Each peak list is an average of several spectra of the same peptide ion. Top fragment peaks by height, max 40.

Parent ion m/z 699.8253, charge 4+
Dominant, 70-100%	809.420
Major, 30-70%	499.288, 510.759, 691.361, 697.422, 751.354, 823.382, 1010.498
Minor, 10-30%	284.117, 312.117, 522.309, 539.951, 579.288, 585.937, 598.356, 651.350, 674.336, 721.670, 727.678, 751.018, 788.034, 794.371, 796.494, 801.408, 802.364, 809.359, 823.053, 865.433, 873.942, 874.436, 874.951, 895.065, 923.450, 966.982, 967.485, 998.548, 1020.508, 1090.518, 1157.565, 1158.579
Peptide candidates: {"[+42.0106]-ASESEAC[+57.0215]SWEPHLLHPNGTEPLHR": "99%"}
PTMs: acetylation on the N-terminus and carbamidomethylation on C7
Share of listed intensity explained: 62%
Cleavages seen: 14 of 23
Peak annotations: 312.117 (b3-H2O), 510.759 (y9 2+), 522.309 (y4), 539.951 (y14 3+), 579.288 (y10 2+), 651.350 (y5), 751.018 (y19 3+), 751.354 (y19 3+ M+1), 809.420 (y7), 823.053 (y21 3+), 823.382 (y21 3+ M+1), 865.433 (y15-NH3 2+), 873.942 (y15 2+), 874.436 (y15 2+ M+1), 874.951 (y15 2+ M+2), 895.065 (y23 3+), 923.450 (y8), 966.982 (y16 2+), 967.485 (y16 2+ M+1), 1010.498 (y17 2+), 1020.508 (y9), 1090.518 (y18 2+), 1157.565 (y10), 1158.579 (y10 M+1)

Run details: The sample was obtained from Zea mays. Fragmentation was done with CID.